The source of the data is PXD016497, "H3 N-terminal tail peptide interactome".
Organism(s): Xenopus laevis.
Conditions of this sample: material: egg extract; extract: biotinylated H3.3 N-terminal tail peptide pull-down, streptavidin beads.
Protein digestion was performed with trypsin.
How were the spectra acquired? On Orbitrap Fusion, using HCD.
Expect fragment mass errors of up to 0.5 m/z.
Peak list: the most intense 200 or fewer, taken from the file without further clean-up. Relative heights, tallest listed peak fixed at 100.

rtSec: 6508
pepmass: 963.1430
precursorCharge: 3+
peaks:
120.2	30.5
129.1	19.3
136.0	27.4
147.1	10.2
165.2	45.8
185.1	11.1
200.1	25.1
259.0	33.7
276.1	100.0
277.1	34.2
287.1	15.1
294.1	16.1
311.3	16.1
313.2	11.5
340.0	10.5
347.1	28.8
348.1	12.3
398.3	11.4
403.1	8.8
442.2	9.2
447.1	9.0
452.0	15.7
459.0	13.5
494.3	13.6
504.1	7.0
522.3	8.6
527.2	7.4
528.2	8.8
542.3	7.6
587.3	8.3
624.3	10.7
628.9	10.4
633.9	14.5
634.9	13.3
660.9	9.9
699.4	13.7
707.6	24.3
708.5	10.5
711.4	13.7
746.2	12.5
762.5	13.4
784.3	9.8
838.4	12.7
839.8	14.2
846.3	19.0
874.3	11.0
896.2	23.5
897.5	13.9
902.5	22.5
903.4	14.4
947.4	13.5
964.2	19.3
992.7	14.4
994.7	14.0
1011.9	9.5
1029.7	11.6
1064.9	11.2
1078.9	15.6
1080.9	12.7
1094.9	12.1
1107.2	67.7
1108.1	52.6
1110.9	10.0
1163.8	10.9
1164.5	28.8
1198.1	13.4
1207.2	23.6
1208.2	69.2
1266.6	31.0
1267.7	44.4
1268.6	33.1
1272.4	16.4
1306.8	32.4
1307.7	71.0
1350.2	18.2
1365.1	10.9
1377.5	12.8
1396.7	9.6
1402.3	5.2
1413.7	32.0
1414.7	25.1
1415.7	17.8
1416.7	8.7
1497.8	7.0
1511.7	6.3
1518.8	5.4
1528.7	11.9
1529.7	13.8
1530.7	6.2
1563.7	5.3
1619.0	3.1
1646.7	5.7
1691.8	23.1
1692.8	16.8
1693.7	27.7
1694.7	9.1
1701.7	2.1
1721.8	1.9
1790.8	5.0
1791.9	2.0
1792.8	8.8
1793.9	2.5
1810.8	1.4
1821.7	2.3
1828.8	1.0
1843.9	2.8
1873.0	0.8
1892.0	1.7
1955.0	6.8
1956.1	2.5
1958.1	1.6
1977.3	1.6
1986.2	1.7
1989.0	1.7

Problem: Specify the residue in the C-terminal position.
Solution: K (lysine).

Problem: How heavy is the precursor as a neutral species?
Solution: With 1.00728 as the proton mass, (m/z − 1.00728) × 3 = 2886.407 Da.

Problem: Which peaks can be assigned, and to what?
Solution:
120.2 imm F
129.1 y(1)-H2O
136.0 imm Y
147.1 y(1)
259.0 b(2)-NH3
276.1 b(2)
294.1 y(2)
347.1 b(3)
633.9 y(10)^2+
707.6 y(11)^2+
762.5 y(6)
846.3 y(13)^2+
896.2 y(14)^2+
1078.9 y(17)^2+
1107.2 y(18)^2+
1163.8 y(19)^2+
1198.1 y(20)-H2O^2+
1207.2 y(20)^2+
1266.6 y(10)
1306.8 y(22)^2+
1396.7 y(11)-NH3
1413.7 y(11)
1414.7 y(11) iso1
1511.7 y(12)-NH3
1528.7 y(12)
1529.7 y(12) iso1
1691.8 y(13)
1692.8 y(13) iso1
1701.7 b(15)-NH3
1790.8 y(14)
1791.9 y(14) iso1

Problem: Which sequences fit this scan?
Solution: FQAQSLGTTYVYDFPEMFRQALFK (prob. 0.99)

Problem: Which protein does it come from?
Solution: acetyl-CoA carboxylase (LOC108715603, A0A1L8HZX3), residues 1675 to 1698.

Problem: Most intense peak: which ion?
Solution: m/z 276.1 is assigned as b(2), that is, the first 2 residues (FQ), charge 1+.

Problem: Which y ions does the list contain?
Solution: y1, y2, y6, y10, y11, y12, y13, y14, y17, y18, y19, y20 and y22.